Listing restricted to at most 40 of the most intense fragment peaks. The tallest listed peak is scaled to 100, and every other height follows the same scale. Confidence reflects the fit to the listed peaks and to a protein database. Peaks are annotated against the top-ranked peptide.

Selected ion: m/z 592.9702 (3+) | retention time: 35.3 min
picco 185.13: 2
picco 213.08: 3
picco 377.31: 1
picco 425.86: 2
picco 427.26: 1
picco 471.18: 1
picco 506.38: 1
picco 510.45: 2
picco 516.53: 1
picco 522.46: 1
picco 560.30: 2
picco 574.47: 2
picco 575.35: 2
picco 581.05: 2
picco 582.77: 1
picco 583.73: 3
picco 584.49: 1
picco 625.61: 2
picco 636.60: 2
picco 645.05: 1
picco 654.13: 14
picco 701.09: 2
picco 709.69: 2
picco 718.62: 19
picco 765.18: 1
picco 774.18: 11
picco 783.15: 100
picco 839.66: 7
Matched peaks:
y11^2+	625.61
y12^2+	654.13
y13^2+	718.62
y14^2+	783.15
y15^2+	839.66
y15^3+	560.30
b2	213.08
y14-H2O^2+ or y14-NH3^2+	774.18
Suggested sequence: VLEEGANTLSKEETTR, 99%
Modifications: none | Chemical formula: C73H125N21O30 | Monoisotopic mass: 1775.8901 Da | Error: -0.8 ppm | Intensity explained: 84% | Bonds covered: 5 of 15 | Protein match: Molecular chaperone DnaK (yocK, A0A0P0F0A3) | Location: 54-69

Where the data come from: Source organism: Bacteroides thetaiotaomicron. Bacteroides thetaiotaomicron strain 3731 was grown on seaweed-derived carrageenan or galactose as the sole carbon source, in triplicate. Soluble, secreted and membrane proteomes were enriched and analysed by LC-MS/MS to find proteins used in seaweed polysaccharide degradation. The digesting enzyme was trypsin. The peptide ions were fragmented by CID; the mass spectrometer was LTQ Orbitrap Classic. Fragment m/z values are accurate only to about 0.5.